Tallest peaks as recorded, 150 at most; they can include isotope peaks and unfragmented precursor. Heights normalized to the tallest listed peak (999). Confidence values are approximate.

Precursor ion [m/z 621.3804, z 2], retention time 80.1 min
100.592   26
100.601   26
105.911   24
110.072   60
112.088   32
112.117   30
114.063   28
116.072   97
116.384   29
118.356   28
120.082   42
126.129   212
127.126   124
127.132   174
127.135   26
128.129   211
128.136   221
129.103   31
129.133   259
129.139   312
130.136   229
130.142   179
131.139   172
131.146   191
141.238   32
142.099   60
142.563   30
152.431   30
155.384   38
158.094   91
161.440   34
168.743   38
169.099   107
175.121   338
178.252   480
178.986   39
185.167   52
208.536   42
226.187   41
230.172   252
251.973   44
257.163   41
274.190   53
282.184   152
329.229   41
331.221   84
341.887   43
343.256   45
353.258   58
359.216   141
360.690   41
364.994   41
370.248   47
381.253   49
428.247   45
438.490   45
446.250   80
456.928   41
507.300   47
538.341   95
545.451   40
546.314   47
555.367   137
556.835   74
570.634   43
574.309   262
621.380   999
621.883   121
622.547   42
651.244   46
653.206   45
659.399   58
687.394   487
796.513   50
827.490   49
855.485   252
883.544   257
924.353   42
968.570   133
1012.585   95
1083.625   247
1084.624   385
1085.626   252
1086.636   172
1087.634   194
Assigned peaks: y1 +R = 175.12, y2 +V = 274.19, y5 +PAL = 555.37, y7 +QL = 796.51, y8 +S = 883.54, b1 +[+229.1629]-E = 359.22, b2 +S = 446.25, b3 +Q = 574.31, b4 +L = 687.39, b6 +PA = 855.49, b7 +L = 968.57, y1-NH3 = 158.09, y2-NH3 = 257.16, y3-NH3 = 370.25, y5-NH3 = 538.34, a1 = 331.22, a3 = 546.31, a4 = 659.40, a6 = 827.49, prec^2 = 621.38, PA internal = 169.10, LPA internal = 282.18, PALV internal = 381.25, Imm-R-NH3 = 112.09, tag ion = 230.17, tag reporter = 126.13, tag reporter = 127.13, tag reporter = 127.13, tag reporter = 127.14, tag reporter = 128.13, tag reporter = 128.14, tag reporter = 129.13, tag reporter = 129.14, tag reporter = 130.14, tag reporter = 130.14, tag reporter = 131.14, tag reporter = 131.15, prec^2 13C = 621.88
Ranked matches:
1. [+229.1629]-ESQLPALVR, probability 99%
Theoretical neutral mass: 1240.7342 Da; Precursor error: +9.7 ppm; Share of listed intensity explained: 66%; Bonds covered: 7 of 8; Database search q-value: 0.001; Protein's organism: Desulfitobacterium hafniense; Precursor neutral mass: 1240.746 Da; Residues whose order the peaks leave open: P5-A6

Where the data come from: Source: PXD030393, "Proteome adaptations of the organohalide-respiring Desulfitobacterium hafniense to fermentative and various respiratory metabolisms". Biological source: Desulfitobacterium hafniense DCB-2. Sample details: strain: DCB-2; material: cells; extract: OFF-Gel peptide fraction; fraction: 08. Proteins were proteolysed with trypsin. Fragmentation was carried out by HCD, with Orbitrap Fusion Lumos as the instrument.